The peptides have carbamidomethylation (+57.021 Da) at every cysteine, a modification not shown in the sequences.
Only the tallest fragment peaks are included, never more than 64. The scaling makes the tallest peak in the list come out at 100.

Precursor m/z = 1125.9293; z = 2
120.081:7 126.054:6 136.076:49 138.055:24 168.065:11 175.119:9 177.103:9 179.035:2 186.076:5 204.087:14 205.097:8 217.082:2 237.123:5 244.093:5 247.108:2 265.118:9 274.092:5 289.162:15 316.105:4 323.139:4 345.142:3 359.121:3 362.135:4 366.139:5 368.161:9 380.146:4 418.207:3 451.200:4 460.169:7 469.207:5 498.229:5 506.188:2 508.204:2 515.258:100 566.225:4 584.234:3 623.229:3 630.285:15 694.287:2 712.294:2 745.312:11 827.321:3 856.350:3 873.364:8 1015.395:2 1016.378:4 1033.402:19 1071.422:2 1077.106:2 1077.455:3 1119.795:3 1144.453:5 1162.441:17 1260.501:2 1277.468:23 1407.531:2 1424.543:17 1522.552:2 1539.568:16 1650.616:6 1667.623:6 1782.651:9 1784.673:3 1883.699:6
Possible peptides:
- GFYTDQDFDECQDDPENR (0.99)
Precursor error: -0.1 ppm | Backbone bonds with an ion: 16 of 17
Labelled peaks: 120.081 Imm-F | 136.076 Imm-Y | 175.119 y1 | 177.103 a2 | 205.097 b2 | 217.082 int TD | 237.123 int YT-CO | 244.093 int DQ | 247.108 int YT-H2O | 265.118 int YT | 289.162 y2 | 345.142 int TDQ | 359.121 int DQD | 362.135 int YTD-H2O | 368.161 b3 | 380.146 int YTD | 418.207 y3 | 451.200 b4-H2O | 460.169 int TDQD | 469.207 b4 | 498.229 y4-NH3 | 506.188 int DQDF | 508.204 int YTDQ | 515.258 y4 | 566.225 b5-H2O | 584.234 b5 | 630.285 y5 | 694.287 b6-H2O | 712.294 b6 | 745.312 y6 | 827.321 b7 | 856.350 y7-NH3 | 873.364 y7 | 1015.395 y8-H2O | 1016.378 y8-NH3 | 1033.402 y8 | 1162.441 y9 | 1277.468 y10 | 1424.543 y11 | 1522.552 y12-NH3 | 1539.568 y12 | 1667.623 y13 | 1782.651 y14 | 1883.699 y15

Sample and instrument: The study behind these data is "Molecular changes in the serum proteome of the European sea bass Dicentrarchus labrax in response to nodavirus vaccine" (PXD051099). In terms of species, the sample is from Dicentrarchus labrax. Conditions of this sample: material: blood serum. The protease here was trypsin. MS instrument: Orbitrap Exploris 480.